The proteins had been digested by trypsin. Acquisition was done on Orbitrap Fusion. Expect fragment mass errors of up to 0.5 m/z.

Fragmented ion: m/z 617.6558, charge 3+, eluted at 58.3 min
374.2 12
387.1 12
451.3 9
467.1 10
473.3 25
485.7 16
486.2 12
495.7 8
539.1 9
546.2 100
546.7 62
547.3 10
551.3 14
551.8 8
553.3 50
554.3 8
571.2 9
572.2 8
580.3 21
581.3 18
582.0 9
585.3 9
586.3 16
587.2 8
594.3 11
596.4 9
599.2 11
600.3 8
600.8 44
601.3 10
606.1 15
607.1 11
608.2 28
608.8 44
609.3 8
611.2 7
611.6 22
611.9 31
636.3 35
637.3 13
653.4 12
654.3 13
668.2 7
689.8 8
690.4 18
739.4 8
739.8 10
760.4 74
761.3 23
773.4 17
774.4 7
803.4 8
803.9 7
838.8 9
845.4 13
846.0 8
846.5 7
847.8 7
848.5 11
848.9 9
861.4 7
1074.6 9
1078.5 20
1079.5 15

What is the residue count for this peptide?
14 residues.

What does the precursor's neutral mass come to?
The m/z less the proton mass (1.00728), all multiplied by 3, is 1849.946 Da.

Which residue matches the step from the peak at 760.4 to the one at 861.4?
The gap is 101.0, which matches threonine (T), residue mass 101.0.

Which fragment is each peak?
374.2 is y4, 473.3 is y5 +V, 636.3 is y6 +Y, 773.4 is y7 +H, 387.1 is y7^2, 467.1 is y8^2 +C[Carbamidomethyl], 495.7 is y9^2 +G, 546.2 is y10^2 +T, 760.4 is b4, 861.4 is b5 +T, 1078.5 is b7 +GC[Carbamidomethyl], 608.8 is b8^2 +H, 689.8 is b9^2 +Y, 739.8 is b10^2 +V, 803.4 is b12^2 +GA, 838.8 is b13^2 +A, 611.9 is parent-H2O^3, 637.3 is y6+i, 761.3 is b4+i, 774.4 is y7+i, 1079.5 is b7+i

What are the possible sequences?
* [TMTpro]-ILNDTGC[Carbamidomethyl]HYVGAAR 0.99

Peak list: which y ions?
y4, y5, y6, y7, y8, y9 and y10.

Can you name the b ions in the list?
b4, b5, b7, b8, b9, b10, b12 and b13.

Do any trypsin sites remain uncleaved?
No missed sites.

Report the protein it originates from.
Protein-glutamine gamma-glutamyltransferase 4 (TGM4, A0A5F8AHV0), residues 159 to 172; the same sequence is also encoded elsewhere (other genes: 1).